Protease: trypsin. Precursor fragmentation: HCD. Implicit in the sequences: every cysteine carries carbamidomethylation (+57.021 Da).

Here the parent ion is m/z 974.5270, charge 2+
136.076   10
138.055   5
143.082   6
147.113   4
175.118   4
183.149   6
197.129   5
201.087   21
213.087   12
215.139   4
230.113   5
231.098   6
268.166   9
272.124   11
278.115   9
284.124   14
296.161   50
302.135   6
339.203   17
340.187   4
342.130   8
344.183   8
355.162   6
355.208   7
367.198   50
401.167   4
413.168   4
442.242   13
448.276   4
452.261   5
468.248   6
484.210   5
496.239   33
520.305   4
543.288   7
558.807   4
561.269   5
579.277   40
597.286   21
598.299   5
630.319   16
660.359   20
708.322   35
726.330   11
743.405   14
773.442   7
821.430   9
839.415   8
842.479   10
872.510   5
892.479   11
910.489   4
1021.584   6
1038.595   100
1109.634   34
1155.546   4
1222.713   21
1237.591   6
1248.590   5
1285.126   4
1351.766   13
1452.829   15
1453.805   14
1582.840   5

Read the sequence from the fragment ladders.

The precursor's neutral mass is 1947.039 Da, given m/z 974.5270 and charge 2+.

Beginning at water plus a proton (19.018), read the y ions from the C-terminus:
y1 147.113: +128.095 = K
y3 355.208: +208.095 = perhaps A + H (order unknown)
y4 442.242: +87.034 = S
y5 543.288: +101.046 = T
y6 630.319: +87.031 = S
y7 743.405: +113.086 = L/I
y8 842.479: +99.074 = V
y10 1038.595: +196.116 = perhaps P + V (order unknown)
y11 1109.634: +71.039 = A
y12 1222.713: +113.079 = L/I
y13 1351.766: +129.053 = E
Difference between MH+ and the last y ion: 596.28 = a stretch of undetermined residues

b-ion series, N-terminus onward, starting at 1.007 (a proton):
b? 296.161: +295.154 = a stretch of undetermined residues
b? 367.198: +71.037 = A
b? 496.239: +129.041 = E
b? 597.286: +101.047 = T
b? 726.330: +129.044 = E
b? 839.415: +113.085 = L/I

Sequence with mass gaps: (295.154 Da)AETELA(196.116 Da)VLSTS(208.095 Da)K. Any L could be I.

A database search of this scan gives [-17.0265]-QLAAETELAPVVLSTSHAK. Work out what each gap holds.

295.154 Da is [-17.0265]-QLA, whose residues add up to 295.153.
196.116 Da is PV, whose residues add up to 196.121.
208.095 Da is HA, whose residues add up to 208.096.
The peptide's calculated mass is 1947.031 Da.

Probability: 99%
What each peak is:
internal AA 143.082
y1 147.113
a2 197.129
internal AE 201.087
internal ET-H2O 213.087
internal ET 231.098
a3 268.166
internal AAE 272.124
internal AET-H2O 284.124
b3 296.161
internal AET 302.135
a4 339.203
internal TEL 344.183
y3 355.208
b4 367.198
y4 442.242
a5 468.248
b5 496.239
y5 543.288
b6-H2O 579.277
b6 597.286
y6 630.319
b7-H2O 708.322
b7 726.330
y7 743.405
b8 839.415
y8 842.479
y18-NH3 2+ 910.489
y10 1038.595
y11 1109.634
y12 1222.713
y13 1351.766